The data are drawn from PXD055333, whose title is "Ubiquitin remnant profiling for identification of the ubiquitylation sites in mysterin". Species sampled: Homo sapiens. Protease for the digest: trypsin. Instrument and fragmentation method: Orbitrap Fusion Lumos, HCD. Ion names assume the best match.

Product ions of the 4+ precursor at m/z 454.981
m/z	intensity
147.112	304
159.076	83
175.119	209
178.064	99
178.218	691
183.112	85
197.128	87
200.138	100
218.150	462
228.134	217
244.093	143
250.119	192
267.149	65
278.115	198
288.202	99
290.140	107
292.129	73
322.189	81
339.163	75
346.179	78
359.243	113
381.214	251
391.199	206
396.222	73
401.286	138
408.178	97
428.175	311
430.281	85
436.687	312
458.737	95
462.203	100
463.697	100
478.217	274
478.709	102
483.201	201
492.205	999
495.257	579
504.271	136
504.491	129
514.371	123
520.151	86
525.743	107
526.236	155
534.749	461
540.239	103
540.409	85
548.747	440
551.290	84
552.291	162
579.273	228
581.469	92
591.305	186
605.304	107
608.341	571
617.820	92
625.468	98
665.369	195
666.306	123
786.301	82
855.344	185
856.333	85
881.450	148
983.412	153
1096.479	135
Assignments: {"147.112": "y1 +K", "218.150": "y2 +A", "381.214": "y3 +Y", "495.257": "y4 +N", "608.341": "y5 +L", "855.344": "b6", "428.175": "b6++", "983.412": "b7 +Q", "492.205": "b7++", "1096.479": "b8 +L", "548.747": "b8++", "200.138": "y2-H2O", "483.201": "b7-H2O++", "540.239": "b8-NH3++", "228.134": "int. LN", "244.093": "int. DQ", "250.119": "int. NY-CO", "278.115": "int. NY", "391.199": "int. LNY"}
Sequence: C[Carbamidomethyl]K[GG]AEHDQLLLNYAK (confidence 99%)
Chemical formula: C78H125N23O25S | Matched intensity: 48% | Bond coverage: 8 of 13 | Protein: Lamin-B1 (LMNB1, P20700) | Protein positions: 110-123 | Protein's organism: Homo sapiens | Observed mass: 1815.895 Da | Order not fixed by the main ion series: C1-D6